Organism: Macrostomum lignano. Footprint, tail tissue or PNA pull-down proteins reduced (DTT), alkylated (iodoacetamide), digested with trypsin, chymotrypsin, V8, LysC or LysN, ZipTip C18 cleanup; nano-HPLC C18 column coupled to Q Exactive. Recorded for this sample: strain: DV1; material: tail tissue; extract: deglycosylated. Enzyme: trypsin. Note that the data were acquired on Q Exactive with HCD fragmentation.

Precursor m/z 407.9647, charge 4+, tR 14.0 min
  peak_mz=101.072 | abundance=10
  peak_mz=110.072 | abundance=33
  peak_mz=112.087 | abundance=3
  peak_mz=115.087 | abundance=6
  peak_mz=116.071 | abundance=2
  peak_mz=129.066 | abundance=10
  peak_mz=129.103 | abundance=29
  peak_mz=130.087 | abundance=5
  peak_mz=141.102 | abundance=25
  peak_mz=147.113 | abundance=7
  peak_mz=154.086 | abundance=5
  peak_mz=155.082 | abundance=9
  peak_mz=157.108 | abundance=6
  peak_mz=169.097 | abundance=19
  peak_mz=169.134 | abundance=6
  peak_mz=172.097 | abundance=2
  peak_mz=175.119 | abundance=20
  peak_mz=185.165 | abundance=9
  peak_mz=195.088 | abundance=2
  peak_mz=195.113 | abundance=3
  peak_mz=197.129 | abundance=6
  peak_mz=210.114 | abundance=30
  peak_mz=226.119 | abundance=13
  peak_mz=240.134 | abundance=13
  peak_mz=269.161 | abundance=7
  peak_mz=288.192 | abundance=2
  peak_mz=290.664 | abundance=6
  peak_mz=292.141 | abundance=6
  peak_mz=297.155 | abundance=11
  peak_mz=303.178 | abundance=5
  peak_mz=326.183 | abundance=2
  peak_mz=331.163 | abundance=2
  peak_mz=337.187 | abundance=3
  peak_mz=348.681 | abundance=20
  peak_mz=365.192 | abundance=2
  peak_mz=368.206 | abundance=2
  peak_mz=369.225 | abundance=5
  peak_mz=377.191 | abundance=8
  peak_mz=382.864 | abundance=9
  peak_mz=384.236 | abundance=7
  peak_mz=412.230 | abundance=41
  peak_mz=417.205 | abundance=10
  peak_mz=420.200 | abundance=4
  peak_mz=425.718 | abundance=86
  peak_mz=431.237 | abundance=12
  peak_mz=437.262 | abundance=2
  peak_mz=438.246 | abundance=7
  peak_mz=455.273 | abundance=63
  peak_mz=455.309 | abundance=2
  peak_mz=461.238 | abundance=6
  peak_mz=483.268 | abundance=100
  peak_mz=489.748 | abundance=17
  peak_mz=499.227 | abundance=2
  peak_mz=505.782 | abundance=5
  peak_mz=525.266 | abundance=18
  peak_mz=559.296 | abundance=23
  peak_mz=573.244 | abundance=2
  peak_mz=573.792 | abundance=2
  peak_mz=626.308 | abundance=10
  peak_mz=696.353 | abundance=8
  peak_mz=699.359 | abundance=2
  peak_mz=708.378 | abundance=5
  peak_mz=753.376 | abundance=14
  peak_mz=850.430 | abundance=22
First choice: RPTGAPAGAPGHQQQR, probability 0.99
Formula: C67H109N27O21
Calculated monoisotopic mass: 1627.8291 Da
Mass error: +0.3 ppm
Explained intensity: 80%
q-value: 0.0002
Fragment annotation: 483.268 = b(5); 425.718 = y(7)++; 455.273 = a(5); 412.230 = b(4); 110.072 = imm. H; 141.102 = int AP-CO; 559.296 = y(4); 850.430 = y(7); 348.681 = y(5)++; 175.119 = y(1); 169.097 = int AP; 525.266 = y(10)++; 489.748 = y(9)++; 753.376 = y(6); 240.134 = int APA; 226.119 = int GAP; 431.237 = y(3); 297.155 = int GAPA; 129.066 = int GA; 417.205 = y(7)-NH3++; 101.072 = imm. Q; 155.082 = int PG; 382.864 = y(11)+++; 696.353 = y(5); 377.191 = y(6)++; 384.236 = a(4); 157.108 = y(1)-H2O; 461.238 = y(8)++; 292.141 = int PGH; 290.664 = b(6)++; 708.378 = b(8); 303.178 = y(2); 420.200 = int PGHQ; 112.087 = imm. R-NH3; 573.792 = y(11)++; 195.088 = int GH; 326.183 = b(7)++